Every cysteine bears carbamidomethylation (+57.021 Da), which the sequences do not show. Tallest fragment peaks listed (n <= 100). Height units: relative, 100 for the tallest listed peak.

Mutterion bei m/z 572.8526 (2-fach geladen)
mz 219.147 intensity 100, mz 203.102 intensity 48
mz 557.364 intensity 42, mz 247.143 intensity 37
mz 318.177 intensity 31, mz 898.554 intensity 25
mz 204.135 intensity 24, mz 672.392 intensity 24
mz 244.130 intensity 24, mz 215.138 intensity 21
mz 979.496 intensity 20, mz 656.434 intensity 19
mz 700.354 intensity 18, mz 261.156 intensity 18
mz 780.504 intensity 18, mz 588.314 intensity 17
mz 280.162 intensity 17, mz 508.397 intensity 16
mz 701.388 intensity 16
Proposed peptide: FVLIDPTVLK
Posterior probability: 90%
Next best: none close
Calculated mass: 1143.6903 Da | Precursor mass error: +0.3 ppm | Explained intensity: 43% | Source protein: 3-dehydroquinate synthase (aroB, B1XKA0) | Residues whose order the peaks leave open: F1-V2, P6-K10
Annotation: 219.147 is a2; 247.143 is b2; 557.364 is y5; 672.392 is y6; 898.554 is y8

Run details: Species listed for the study: Synechococcus sp. and Picosynechococcus sp. PCC 7002. Experimental condition: strain: PCC 7002; material: cells; medium: A+ medium, 37 °C, continuous light; treatment: biotin-phenol 2.5 mM 30 min then H2O2 10 mM 1 min (APEX2 labelling); extract: streptavidin enrichment of biotinylated proteins, on-bead trypsin digest. The protease used was trypsin. MS/MS acquired on Q Exactive HF-X. Charge deconvolution was applied to those fragments whose charge was readable.